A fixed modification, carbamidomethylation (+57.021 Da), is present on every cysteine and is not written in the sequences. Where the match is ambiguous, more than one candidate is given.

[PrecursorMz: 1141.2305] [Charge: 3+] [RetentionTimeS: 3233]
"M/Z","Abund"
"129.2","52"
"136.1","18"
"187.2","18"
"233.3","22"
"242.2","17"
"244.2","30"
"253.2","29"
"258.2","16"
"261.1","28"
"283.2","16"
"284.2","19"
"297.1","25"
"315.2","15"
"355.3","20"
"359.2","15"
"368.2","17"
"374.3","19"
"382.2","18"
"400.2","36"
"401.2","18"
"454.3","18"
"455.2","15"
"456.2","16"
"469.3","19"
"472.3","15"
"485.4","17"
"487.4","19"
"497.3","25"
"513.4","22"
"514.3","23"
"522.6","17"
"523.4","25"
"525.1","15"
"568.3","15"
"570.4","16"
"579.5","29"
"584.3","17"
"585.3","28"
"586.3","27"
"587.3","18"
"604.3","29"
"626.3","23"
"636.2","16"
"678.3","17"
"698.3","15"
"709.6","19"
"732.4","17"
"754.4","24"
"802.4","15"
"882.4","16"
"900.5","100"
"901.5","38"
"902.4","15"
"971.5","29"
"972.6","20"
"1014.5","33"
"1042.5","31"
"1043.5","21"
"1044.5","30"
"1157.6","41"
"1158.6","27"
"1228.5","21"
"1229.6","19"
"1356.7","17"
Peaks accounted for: b2 = 187.2; a3 or y2-NH3 = 258.2; b10²⁺ = 487.4; b6-H2O = 568.3; b12²⁺ or y11²⁺ = 579.5; y5 = 604.3; b14²⁺ = 709.6; y6 = 732.4; y8-H2O = 882.4; y8 = 900.5; y8 iso1 = 901.5; y9 = 971.5; y9 iso1 = 972.6; y10 = 1042.5; y10 iso1 = 1043.5; b11 = 1044.5; y11 or b12 = 1157.6; y12 = 1228.5; y12 iso1 = 1229.6; y14 = 1356.7
ID: VSVGDKTQTGALIM[+15.9949]IFDSADGAADAAPAQAEEKK (high, 90%)
Elemental formula: C145H237N39O54S
Error: -0.6 ppm
Share of listed intensity explained: 37%
Cleavages seen: 11 of 33
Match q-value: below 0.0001
Residues whose order the peaks leave open: V1-S2, V3-G10, L12-M14, I15-D20, G21-A22, A23-D24, P27-A28, A30-K34

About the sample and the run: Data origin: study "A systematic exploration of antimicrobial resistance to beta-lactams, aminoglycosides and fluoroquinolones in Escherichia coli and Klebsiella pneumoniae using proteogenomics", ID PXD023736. Sample from Escherichia coli. Sample details: material: cell pellet; medium: Mueller-Hinton II broth; time: overnight culture. Proteins were proteolysed with trypsin. Run on Orbitrap Fusion Lumos, fragmented with HCD. Fragment masses are of low resolution, good to about 0.5 m/z.